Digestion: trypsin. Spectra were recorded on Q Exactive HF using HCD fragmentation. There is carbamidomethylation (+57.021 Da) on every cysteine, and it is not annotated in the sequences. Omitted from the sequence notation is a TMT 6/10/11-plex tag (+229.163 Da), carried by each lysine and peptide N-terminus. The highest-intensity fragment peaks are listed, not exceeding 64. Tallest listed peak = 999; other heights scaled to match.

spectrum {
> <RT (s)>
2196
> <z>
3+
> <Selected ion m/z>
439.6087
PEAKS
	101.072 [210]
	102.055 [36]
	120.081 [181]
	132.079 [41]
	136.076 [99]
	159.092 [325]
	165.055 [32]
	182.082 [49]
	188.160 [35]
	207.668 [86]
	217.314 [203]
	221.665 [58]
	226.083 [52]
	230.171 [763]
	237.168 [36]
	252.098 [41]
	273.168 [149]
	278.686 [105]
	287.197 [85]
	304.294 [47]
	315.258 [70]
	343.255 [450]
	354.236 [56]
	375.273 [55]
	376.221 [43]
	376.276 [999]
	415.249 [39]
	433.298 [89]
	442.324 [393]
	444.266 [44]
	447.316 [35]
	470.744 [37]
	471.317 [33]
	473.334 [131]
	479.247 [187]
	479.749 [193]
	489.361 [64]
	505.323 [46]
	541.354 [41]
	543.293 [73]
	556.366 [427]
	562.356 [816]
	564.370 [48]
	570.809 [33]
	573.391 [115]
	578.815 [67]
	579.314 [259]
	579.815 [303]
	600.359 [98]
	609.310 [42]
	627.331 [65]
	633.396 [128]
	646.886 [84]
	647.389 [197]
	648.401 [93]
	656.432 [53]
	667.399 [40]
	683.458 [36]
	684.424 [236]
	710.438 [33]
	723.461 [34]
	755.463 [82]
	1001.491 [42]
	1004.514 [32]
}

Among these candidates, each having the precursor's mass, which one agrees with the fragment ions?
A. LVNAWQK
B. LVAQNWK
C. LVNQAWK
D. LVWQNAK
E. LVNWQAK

Option: C; peptide: LVNQAWK. Matching the b and y ions to the spectrum gives 4 for A, 5 for B, 8 for C, 4 for D and 5 for E.

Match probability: 99%
Assigned peaks: y1 at 376.276 | y2 at 562.356 | cleaved tag at 230.171 | b1 at 343.255 | b3 at 556.366 | b2 at 442.324 | immonium W at 159.092 | b4 at 684.424 | immonium Q at 101.072 | y2-NH3 2+ at 273.168 | y3 at 633.396 | b5 at 755.463 | a1 at 315.258 | a4 at 656.432 | b4-NH3 at 667.399